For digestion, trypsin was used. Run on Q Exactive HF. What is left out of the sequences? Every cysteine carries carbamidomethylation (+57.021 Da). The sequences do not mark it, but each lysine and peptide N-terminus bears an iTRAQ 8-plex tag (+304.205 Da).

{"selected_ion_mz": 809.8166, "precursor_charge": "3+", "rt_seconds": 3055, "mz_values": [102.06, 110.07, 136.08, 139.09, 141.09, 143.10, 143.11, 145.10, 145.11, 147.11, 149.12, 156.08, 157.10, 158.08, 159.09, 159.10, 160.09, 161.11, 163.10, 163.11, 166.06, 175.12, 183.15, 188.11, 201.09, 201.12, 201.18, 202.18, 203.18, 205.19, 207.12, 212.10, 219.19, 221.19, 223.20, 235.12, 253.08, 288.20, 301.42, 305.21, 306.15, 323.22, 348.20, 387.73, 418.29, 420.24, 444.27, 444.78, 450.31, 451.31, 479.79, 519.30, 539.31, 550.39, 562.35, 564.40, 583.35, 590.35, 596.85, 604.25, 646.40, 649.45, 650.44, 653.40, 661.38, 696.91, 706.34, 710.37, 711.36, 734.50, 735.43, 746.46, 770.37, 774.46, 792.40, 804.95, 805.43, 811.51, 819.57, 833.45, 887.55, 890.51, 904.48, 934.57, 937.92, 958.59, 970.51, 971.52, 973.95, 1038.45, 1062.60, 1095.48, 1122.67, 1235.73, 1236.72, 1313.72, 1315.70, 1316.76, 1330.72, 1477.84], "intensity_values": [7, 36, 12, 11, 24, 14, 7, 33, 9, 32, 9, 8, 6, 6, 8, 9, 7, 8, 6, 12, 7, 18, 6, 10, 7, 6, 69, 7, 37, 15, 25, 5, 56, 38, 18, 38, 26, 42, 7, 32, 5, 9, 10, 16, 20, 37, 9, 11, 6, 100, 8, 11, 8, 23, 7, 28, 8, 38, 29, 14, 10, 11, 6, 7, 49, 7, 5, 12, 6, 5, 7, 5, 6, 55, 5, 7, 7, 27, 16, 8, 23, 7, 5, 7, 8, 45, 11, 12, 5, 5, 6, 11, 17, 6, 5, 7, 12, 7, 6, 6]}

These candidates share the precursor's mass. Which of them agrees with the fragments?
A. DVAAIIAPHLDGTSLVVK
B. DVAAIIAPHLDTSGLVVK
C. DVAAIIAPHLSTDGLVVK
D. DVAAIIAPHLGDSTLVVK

Option C, DVAAIIAPHLSTDGLVVK.

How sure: 0.99
Annotated peaks: 110.07 is H immonium | 306.15 is internal APH | 348.20 is internal PHL | 420.24 is b1 | 451.31 is y1 | 519.30 is b2 | 550.39 is y2 | 562.35 is a3 | 590.35 is b3 | 596.85 is b9²⁺ | 649.45 is y3 | 653.40 is b10²⁺ | 661.38 is b4 | 696.91 is b11²⁺ | 735.43 is y11²⁺ | 774.46 is b5 | 804.95 is b13²⁺ | 819.57 is y5 | 833.45 is b14²⁺ | 887.55 is b6 | 934.57 is y6 | 958.59 is b7 | 1122.67 is y8 | 1235.73 is y9